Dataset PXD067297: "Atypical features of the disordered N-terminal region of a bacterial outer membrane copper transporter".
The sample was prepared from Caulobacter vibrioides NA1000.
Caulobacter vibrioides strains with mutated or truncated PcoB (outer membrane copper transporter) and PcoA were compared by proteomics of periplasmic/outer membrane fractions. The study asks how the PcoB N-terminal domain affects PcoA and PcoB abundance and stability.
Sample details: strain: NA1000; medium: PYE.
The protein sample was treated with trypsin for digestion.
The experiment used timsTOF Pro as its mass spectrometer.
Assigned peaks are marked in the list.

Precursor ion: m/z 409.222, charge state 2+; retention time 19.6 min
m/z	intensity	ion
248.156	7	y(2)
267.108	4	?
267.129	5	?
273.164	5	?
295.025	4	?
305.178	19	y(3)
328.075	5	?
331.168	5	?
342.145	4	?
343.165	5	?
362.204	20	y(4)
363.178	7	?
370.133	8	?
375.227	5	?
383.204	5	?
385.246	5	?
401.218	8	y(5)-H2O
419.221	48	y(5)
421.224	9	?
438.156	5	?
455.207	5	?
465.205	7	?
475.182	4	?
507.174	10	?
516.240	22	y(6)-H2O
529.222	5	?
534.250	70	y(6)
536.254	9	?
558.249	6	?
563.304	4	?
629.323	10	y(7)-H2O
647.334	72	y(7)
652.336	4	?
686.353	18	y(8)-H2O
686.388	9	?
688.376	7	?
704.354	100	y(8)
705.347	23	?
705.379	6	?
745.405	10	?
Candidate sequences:
1. LGLDGGGTK [99%]
Elemental formula: C34H60N10O13 | Intensity explained: 67% | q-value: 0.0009 | Source protein: TonB-dependent receptor (CCNA_01830, A0A0H3CAE7) | Protein positions: 919-927 | Taxon: Caulobacter vibrioides | Precursor neutral mass: 816.429 Da | Order not shown by the fragments: T8-K9